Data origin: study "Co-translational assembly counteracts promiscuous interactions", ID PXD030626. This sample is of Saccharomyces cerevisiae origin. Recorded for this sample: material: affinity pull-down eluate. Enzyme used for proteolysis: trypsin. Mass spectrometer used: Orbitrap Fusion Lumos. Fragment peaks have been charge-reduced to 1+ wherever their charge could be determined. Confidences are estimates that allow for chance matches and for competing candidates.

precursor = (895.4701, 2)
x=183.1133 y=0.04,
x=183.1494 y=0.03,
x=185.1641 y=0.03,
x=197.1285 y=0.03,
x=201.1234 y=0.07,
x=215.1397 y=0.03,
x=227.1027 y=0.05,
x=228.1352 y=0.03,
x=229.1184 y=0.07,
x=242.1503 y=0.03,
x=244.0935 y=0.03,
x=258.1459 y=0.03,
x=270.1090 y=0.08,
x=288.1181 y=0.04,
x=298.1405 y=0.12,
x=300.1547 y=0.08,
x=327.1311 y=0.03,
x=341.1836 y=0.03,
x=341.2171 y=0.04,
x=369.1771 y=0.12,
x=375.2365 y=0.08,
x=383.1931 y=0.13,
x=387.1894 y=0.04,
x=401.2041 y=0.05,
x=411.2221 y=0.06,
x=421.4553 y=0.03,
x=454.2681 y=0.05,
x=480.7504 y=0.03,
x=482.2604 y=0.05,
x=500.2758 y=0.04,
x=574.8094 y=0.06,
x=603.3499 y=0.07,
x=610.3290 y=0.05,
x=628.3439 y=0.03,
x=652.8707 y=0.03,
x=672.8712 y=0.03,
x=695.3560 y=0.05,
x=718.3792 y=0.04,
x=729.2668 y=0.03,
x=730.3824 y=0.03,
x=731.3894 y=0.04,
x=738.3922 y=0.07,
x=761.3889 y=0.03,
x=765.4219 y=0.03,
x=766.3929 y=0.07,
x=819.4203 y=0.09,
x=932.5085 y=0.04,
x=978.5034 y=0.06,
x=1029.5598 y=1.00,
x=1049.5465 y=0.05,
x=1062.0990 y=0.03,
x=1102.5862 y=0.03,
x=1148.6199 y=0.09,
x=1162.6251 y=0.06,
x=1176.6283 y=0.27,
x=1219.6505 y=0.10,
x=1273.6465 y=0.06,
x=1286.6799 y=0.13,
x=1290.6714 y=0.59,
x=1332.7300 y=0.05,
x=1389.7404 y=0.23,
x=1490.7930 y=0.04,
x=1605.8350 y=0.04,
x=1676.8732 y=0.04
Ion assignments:
* 375.2365 = y3
* 603.3499 = y5
* 718.3792 = y6
* 819.4203 = y7
* 932.5085 = y8
* 1029.5598 = y9
* 1176.6283 = y10
* 1290.6714 = y11
* 1389.7404 = y12
* 1490.7930 = y13
* 1676.8732 = y15
* 229.1184 = b2
* 300.1547 = b3
* 401.2041 = b4
* 500.2758 = b5
* 761.3889 = b7
* 1273.6465 = y11-NH3
* 383.1931 = b4-H2O
* 482.2604 = b5-H2O
* 201.1234 = a2
* 197.1285 = internal IT-H2O
* 215.1397 = internal IT
* 270.1090 = internal DAT-H2O
* 288.1181 = internal DAT
* 387.1894 = internal DATV
Putative peptide: IDATVNFPITDLDLSR (0.99)
Modified residues: none | Precursor mass error: -0.1 ppm | Matched intensity: 63% | Taxon: Saccharomyces cerevisiae | Precursor neutral mass: 1788.926 Da | Residues the ladder does not order: L12-D13, L14-R16